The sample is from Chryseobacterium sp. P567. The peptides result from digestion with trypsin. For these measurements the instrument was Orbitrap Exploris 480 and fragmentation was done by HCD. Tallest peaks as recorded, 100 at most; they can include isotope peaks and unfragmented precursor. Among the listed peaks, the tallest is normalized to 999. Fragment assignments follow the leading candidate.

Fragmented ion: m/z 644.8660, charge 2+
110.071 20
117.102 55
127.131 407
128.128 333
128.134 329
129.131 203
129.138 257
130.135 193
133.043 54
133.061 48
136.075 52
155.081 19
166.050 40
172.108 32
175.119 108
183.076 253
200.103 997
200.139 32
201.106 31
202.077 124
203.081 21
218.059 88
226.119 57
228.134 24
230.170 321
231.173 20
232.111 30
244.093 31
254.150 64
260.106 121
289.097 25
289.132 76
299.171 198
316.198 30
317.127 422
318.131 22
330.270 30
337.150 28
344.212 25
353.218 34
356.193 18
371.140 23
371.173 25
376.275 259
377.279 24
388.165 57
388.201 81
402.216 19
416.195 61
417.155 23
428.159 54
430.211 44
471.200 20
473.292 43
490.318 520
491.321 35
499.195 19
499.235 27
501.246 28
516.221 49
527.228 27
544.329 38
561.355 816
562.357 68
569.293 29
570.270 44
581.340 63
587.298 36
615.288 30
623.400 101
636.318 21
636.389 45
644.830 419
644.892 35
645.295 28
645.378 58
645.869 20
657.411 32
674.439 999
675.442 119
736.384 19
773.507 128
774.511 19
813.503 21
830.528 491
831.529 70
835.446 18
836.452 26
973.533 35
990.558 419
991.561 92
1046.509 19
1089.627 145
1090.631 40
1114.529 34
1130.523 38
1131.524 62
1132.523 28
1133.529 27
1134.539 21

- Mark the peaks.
  376.28  y1
490.32  y2
561.36  y3
674.44  y4
773.51  y5
830.53  y6
990.56  y7
1089.63  y8
200.10  b2
299.17  b3
516.22  b5
615.29  b6
473.29  y2-17
544.33  y3-17
657.41  y4-17
813.50  y6-17
973.53  y7-17
183.08  b2-17
499.20  b5-17
172.11  a2
587.30  a6
200.14  int QV-28
218.06  int C(cam)G
228.13  int QV
232.11  int VC(cam)-28
260.11  int VC(cam)
317.13  int VC(cam)G
388.17  int QVC(cam)
416.20  int VC(cam)GV
430.21  int C(cam)GVL
133.04  C(cam) immonium
230.17  cleaved tag
127.13  tag reporter
128.13  tag reporter
128.13  tag reporter
129.13  tag reporter
129.14  tag reporter
130.14  tag reporter
201.11  b2 iso1
231.17  cleaved tag iso1
318.13  int VC(cam)G iso1
377.28  y1 iso1
491.32  y2 iso1
562.36  y3 iso1
675.44  y4 iso1
774.51  y5 iso1
831.53  y6 iso1
991.56  y7 iso1
1090.63  y8 iso1

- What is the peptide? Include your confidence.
  AQVC(cam)GVLANK(tmt)
Match confidence: firm, 99%

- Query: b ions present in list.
  b2, b3, b5 and b6.